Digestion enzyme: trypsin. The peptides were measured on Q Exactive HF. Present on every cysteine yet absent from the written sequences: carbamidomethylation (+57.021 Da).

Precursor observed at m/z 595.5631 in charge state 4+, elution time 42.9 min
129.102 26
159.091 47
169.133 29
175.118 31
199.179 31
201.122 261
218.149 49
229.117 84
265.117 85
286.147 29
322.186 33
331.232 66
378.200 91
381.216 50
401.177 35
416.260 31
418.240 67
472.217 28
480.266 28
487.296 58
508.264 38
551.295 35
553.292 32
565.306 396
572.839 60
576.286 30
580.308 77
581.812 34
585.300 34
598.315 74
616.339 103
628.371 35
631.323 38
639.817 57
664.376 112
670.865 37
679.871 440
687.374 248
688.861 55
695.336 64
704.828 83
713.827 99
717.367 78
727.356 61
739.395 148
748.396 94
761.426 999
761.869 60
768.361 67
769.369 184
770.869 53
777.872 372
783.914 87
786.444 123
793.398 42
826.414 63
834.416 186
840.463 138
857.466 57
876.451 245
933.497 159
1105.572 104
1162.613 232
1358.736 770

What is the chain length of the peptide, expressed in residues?
Number of residues: 22.

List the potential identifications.
DLADVWLAHPVGTKDPVFVSGR (99%)

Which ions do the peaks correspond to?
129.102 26 ?
159.091 47 imm. W
169.133 29 ?
175.118 31 y1
199.179 31 ?
201.122 261 a2
218.149 49 ?
229.117 84 b2
265.117 85 ?
286.147 29 ?
322.186 33 int. LAH
331.232 66 ?
378.200 91 ?
381.216 50 y7 2+
401.177 35 int. DVW
416.260 31 ?
418.240 67 y4
472.217 28 int. ADVW
480.266 28 ?
487.296 58 ?
508.264 38 int. WLAH
551.295 35 ?
553.292 32 ?
565.306 396 y5
572.839 60 ?
576.286 30 ?
580.308 77 ?
581.812 34 y11 2+
585.300 34 ?
598.315 74 int. PVGTKD
616.339 103 ?
628.371 35 ?
631.323 38 ?
639.817 57 ?
664.376 112 y6
670.865 37 y13-H2O 2+
679.871 440 y13 2+
687.374 248 ?
688.861 55 ?
695.336 64 ?
704.828 83 ?
713.827 99 ?
717.367 78 ?
727.356 61 ?
739.395 148 y14-H2O 2+
748.396 94 y14 2+
761.426 999 y7
761.869 60 ?
768.361 67 ?
769.369 184 ?
770.869 53 ?
777.872 372 ?
783.914 87 y15 2+
786.444 123 ?
793.398 42 ?
826.414 63 ?
834.416 186 ?
840.463 138 y16 2+
857.466 57 ?
876.451 245 y8
933.497 159 y17 2+
1105.572 104 ?
1162.613 232 y11
1358.736 770 y13